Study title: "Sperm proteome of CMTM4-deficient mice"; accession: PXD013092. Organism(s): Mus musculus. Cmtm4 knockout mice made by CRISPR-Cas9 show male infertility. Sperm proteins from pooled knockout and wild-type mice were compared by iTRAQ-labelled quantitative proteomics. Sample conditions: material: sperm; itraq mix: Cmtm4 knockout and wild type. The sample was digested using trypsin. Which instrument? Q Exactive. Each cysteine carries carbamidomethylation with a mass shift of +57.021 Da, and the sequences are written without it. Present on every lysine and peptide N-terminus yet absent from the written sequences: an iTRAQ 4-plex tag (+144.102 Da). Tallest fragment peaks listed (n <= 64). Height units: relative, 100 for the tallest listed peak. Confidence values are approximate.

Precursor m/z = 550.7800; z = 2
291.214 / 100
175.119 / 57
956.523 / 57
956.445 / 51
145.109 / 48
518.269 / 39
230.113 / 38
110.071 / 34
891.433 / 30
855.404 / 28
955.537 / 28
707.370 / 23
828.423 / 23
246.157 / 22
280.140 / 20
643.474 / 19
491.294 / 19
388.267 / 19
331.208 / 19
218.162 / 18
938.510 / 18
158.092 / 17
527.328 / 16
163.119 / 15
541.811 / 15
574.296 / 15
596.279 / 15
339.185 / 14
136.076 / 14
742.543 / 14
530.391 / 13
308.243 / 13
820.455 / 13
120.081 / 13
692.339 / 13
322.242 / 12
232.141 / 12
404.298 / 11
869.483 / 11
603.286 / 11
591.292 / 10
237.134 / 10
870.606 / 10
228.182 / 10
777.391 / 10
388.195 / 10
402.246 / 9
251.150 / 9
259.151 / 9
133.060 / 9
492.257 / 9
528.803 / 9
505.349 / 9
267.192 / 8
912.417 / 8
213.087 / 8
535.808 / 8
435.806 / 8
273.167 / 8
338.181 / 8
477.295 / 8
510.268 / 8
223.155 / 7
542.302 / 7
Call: TYTMEGVR
P(correct): 99%
Alternative assignments: -
PTMs: only the fixed ones
Elemental formula: C44[13C]3H77N12[15N]O15S
Calculated mass: 1099.5454 Da
Matched intensity: 22%
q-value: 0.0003
Source protein: Kinesin-like protein KIF3B (Kif3b, Q61771)
Organism: Mus musculus
Identified fragments: 175.119 y1 | 145.109 cleaved tag | 855.404 y7 | 246.157 b1 | 331.208 y3 | 218.162 a1 | 158.092 y1-NH3 | 136.076 imm Y | 692.339 y6 | 591.292 y5 | 492.257 b3-H2O | 510.268 b3